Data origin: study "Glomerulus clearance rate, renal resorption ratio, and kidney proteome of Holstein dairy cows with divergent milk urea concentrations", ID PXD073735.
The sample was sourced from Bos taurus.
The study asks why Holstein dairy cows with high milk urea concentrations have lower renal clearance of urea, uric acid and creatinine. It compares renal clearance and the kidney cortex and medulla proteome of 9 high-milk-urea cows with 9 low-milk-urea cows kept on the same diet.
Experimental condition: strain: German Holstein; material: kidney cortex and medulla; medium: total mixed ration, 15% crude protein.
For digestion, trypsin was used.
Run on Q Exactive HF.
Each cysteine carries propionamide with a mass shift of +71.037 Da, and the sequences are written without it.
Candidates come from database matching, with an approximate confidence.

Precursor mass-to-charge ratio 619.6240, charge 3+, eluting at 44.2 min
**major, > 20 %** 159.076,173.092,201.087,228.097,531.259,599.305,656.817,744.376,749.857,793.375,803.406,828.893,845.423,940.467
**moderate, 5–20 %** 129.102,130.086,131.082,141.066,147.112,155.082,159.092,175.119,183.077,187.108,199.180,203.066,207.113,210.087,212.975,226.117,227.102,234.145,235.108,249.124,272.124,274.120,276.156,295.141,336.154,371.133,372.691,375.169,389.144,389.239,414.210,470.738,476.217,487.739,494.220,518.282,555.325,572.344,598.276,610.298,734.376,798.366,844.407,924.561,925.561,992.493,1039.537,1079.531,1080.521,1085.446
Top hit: AEASWDSAVHGCPQLSK
Probability: 0.99
Mods: only the fixed ones | Formula: C79H121N23O27S | Theoretical neutral mass: 1855.8523 Da | Mass error: -1.1 ppm | Intensity explained: 51% | Cleavages seen: 11 of 16 | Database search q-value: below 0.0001 | From protein: Kinesin family member 13B (KIF13B, A0A3Q1NM85) | Protein's organism: Bos taurus | Observed mass: 1855.850 Da
Fragment assignments: {"129.102": "y1-H2O+", "130.086": "y1-NH3+", "147.112": "y1+", "159.092": "imm W", "173.092": "a2+", "183.077": "b2-H2O+", "201.087": "b2+", "203.066": "int DS", "226.117": "int PQ", "234.145": "y2+", "272.124": "b3+", "274.120": "int SW", "371.133": "int SWD-H2O", "389.144": "int SWD", "470.738": "y8++", "572.344": "y5+", "599.305": "y11++", "656.817": "y12++", "749.857": "y13++", "793.375": "y14++", "803.406": "y7+", "828.893": "y15++", "940.467": "y8+", "1039.537": "y9+"}
Probable co-eluting peptide: GTSFTPEELEK (2+, m/z 619.30): b2+ 159.076, y2+ 276.156, y3+ 389.239, y4+ 518.282, y6+ 744.376, y7+ 845.423, y8+ 992.493, y9+ 1079.531